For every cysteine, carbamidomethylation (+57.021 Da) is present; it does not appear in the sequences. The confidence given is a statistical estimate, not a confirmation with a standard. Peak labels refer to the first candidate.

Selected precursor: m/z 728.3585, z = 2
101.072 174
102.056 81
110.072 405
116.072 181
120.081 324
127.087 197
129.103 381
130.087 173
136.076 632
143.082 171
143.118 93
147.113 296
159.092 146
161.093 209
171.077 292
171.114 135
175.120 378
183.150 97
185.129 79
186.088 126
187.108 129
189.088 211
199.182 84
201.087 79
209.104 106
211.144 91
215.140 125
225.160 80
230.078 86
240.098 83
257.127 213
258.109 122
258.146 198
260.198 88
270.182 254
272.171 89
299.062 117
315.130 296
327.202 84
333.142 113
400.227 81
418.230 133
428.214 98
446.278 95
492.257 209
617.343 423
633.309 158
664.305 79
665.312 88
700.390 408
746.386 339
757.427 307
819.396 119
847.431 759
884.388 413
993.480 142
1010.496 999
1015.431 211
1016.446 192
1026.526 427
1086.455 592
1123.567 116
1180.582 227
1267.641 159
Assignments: {"147.113": "y1 +K", "260.198": "y2 +L", "446.278": "y3 +W", "617.343": "y5 +GN", "746.386": "y6 +E", "847.431": "y7 +T", "1010.496": "y8 +Y", "1267.641": "y11 +SGL", "189.088": "b2 +ST", "333.142": "b4 +SG", "129.103": "y1-H2O", "130.087": "y1-NH3", "993.480": "y8-NH3", "171.077": "b2-H2O", "258.109": "b3-H2O", "315.130": "b4-H2O", "428.214": "b5-H2O", "161.093": "a2", "143.118": "int GL-CO", "171.114": "int GL", "258.146": "int SGL", "102.056": "imm. E", "136.076": "imm. Y", "159.092": "imm. W"}
Best candidate: STSGLYTEGNWLK [99%]
PTMs: none; Mass error: -1.2 ppm; Explained intensity: 46%; Cleavages seen: 9 of 12; Precursor neutral mass: 1454.702 Da

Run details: The sample material stems from Enterobacter cloacae. The proteins had been digested by trypsin. Spectra from Q Exactive Plus. Peaks come from MaxQuant's processed lists, in which most multiply charged fragments are given as 1+.